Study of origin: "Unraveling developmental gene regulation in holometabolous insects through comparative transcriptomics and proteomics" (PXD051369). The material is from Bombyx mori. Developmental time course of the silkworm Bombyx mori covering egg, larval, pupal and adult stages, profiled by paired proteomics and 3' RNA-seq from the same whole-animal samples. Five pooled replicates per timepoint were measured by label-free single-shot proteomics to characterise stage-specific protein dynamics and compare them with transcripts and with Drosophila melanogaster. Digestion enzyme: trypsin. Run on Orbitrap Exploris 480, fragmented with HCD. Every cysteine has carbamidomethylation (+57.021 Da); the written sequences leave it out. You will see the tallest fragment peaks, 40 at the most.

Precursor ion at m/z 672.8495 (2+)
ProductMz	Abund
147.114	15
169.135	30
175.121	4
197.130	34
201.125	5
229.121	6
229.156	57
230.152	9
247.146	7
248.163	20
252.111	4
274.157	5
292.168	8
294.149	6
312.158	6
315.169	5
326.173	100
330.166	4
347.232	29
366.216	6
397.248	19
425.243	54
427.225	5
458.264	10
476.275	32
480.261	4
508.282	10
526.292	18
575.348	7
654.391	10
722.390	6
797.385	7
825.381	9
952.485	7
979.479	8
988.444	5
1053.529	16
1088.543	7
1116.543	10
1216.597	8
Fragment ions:
229.16 y2
366.22 y3
480.26 y4
722.39 y6
952.49 y8
1053.53 y9
1216.60 y10
292.17 b2
312.16 b5 2+
979.48 b8
1116.54 b9
274.16 b2-H2O
1088.54 a9
Possible peptides:
1. KYTTELENHPL (0.99)
Calculated monoisotopic mass: 1343.6721 Da; Share of listed intensity explained: 24%; Backbone bonds with an ion: 7 of 10; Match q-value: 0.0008; Neutral mass: 1343.684 Da